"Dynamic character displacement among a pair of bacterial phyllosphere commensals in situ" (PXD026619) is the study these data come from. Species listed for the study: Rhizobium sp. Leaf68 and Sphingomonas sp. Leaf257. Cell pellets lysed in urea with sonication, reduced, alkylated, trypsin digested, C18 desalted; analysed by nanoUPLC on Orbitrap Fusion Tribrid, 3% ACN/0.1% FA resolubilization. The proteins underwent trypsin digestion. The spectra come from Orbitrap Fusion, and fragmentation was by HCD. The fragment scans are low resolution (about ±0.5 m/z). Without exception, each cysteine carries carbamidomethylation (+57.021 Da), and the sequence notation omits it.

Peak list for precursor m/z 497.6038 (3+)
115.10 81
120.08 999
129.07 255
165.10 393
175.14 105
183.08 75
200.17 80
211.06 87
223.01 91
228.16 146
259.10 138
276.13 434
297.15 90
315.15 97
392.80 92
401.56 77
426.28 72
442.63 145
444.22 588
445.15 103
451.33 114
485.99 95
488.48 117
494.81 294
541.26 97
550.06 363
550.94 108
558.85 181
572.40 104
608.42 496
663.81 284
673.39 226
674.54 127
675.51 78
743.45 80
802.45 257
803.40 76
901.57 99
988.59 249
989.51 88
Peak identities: {"y1": 175.14, "y4": 444.22, "y5": 572.40, "y6": 673.39, "y7": 802.45, "y8": 901.57, "y9": 988.59, "y9++": 494.81, "y10++": 558.85, "y4-H2O": 426.28, "y7-H2O++": 392.80, "y9-H2O++": 485.99, "b2-NH3 or y2-NH3": 259.10, "y2 or b2": 276.13, "y8++ or b8-H2O++": 451.33, "y11++ or b11++": 608.42, "F immonium": 120.08, "y4 13C": 445.15, "y6 13C": 674.54, "y7 13C": 803.40, "y9 13C": 989.51}
Match: FQVQSVETKPATR (99%)
Chemical formula: C65H107N19O21
Monoisotopic mass: 1489.7889 Da
Error: +0.5 ppm
Matched intensity: 64%
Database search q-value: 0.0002
Source protein: DNA topoisomerase 1 (topA, A0ABU5LTK6)
Order not fixed by the main ion series: F1-V3, P10-T12